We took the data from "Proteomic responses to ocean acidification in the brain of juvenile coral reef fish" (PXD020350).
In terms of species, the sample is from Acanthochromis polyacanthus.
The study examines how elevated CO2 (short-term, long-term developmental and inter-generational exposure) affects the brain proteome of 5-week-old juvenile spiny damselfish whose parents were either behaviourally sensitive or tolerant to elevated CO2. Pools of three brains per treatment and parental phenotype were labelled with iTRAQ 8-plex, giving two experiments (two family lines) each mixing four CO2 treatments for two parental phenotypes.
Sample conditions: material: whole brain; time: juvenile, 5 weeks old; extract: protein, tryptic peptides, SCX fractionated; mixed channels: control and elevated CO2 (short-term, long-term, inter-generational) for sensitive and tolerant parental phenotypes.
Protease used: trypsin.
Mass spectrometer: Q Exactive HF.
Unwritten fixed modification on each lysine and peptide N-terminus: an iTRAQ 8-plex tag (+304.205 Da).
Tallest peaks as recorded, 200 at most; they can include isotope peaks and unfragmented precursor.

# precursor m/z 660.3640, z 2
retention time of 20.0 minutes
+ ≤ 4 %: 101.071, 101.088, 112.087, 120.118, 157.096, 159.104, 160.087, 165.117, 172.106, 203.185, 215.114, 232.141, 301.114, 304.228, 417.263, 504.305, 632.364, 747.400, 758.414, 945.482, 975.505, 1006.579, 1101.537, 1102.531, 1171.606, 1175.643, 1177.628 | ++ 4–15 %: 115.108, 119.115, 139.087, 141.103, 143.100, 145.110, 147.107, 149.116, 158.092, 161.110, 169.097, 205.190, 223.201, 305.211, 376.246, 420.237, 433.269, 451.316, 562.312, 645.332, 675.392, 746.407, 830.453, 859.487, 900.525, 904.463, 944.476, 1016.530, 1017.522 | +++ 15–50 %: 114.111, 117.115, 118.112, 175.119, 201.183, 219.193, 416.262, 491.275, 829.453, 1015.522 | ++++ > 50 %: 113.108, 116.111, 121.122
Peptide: ADAIGGDALGR (near certain)
Modifications: only the fixed ones
Calculated mass: 1318.7148 Da
Precursor mass error: -1.0 ppm
Share of listed intensity explained: 67%
Cleavages seen: 8 of 10
Protein match: Hemoglobin embryonic subunit alpha-like (A0A3Q1GVW1)
Residues: 22-32
Organism: Acanthochromis polyacanthus
Precursor neutral mass: 1318.713 Da
Residues whose order the peaks leave open: G5-D7
Ions assigned:
* 175.119 = y1
* 232.141 = y2
* 416.262 = y4
* 645.332 = y7
* 758.414 = y8
* 829.453 = y9
* 944.476 = y10
* 376.246 = b1
* 491.275 = b2
* 562.312 = b3
* 675.392 = b4
* 904.463 = b7
* 975.505 = b8
* 158.092 = y1-NH3
* 215.114 = y2-NH3
* 301.114 = int GGDA
* 112.087 = imm. R-NH3
* 305.211 = intact tag
* 113.108 = tag reporter
* 114.111 = tag reporter
* 115.108 = tag reporter
* 116.111 = tag reporter
* 117.115 = tag reporter
* 118.112 = tag reporter
* 119.115 = tag reporter
* 120.118 = tag reporter
* 121.122 = tag reporter
* 417.263 = y4+i
* 830.453 = y9+i
* 945.482 = y10+i